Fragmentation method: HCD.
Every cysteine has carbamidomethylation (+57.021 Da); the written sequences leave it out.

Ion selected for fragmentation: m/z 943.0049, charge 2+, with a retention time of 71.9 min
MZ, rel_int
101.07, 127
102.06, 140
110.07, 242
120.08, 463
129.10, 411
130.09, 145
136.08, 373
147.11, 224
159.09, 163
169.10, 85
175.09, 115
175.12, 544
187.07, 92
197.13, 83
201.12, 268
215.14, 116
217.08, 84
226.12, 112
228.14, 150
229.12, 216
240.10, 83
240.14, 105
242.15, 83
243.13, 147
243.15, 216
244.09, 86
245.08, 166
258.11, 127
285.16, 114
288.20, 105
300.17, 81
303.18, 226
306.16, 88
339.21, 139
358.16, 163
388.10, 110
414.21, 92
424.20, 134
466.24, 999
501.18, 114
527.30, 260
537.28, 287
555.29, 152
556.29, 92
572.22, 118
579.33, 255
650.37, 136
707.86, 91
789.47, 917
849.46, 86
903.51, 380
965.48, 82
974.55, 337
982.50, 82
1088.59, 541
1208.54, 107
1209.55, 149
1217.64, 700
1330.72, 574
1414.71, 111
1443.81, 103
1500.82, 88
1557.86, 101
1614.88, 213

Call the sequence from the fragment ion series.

Taking the precursor at m/z 943.0049 with its charge of 2+, we get a neutral mass of 1883.995 Da.

Here is the y series, read from the C-terminus and starting from water plus a proton (19.018):
y1 175.12: +156.10 = R
y2 303.18: +128.06 = Q
y3 466.24: +163.06 = Y
y4 579.33: +113.09 = L/I
y6 789.47: +210.14 = a gap (could be L/I + P, in either order)
y7 903.51: +114.04 = N
y8 974.55: +71.04 = A
y9 1088.59: +114.04 = N
y10 1217.64: +129.05 = E
y11 1330.72: +113.08 = L/I
y12 1443.81: +113.09 = L/I
y13 1500.82: +57.01 = G
y14 1557.86: +57.04 = G
y15 1614.88: +57.02 = G
From the last y ion to the whole peptide (MH+): 270.12 = residues left unassigned

b ladder as read from the N-terminus, with a proton (1.007) as the base:
b 555.29: +554.28 = residues left unassigned
b 982.50: +427.21 = residues left unassigned

The steps fix [gap 270.12]GGGLLENAN[gap 210.14]LYQR, where a mass stands for residues that they leave open. I and L are not distinguished.

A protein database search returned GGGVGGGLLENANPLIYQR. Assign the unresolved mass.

Gap 270.12 -> GGGV (270.133)
Gap 210.14 -> PL (210.137)
Its calculated mass is 1883.985 Da, and the precursor gives 1883.995.

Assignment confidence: near certain, 99%
Annotated peaks: 101.07 (Imm-Q), 102.06 (Imm-E), 136.08 (Imm-Y), 175.12 (y1+), 215.14 (int(LE-CO)), 228.14 (int(GGL)), 243.13 (int(LE)), 244.09 (int(EN)), 285.16 (int(GGGL)), 303.18 (y2+), 424.20 (b7-H2O+), 466.24 (y3+), 527.30 (a8+), 537.28 (b8-H2O+), 555.29 (b8+), 579.33 (y4+), 650.37 (b9-H2O+), 789.47 (y6+), 903.51 (y7+), 965.48 (b12-NH3+), 974.55 (y8+), 982.50 (b12+), 1088.59 (y9+), 1217.64 (y10+), 1330.72 (y11+), 1443.81 (y12+), 1500.82 (y13+), 1557.86 (y14+), 1614.88 (y15+)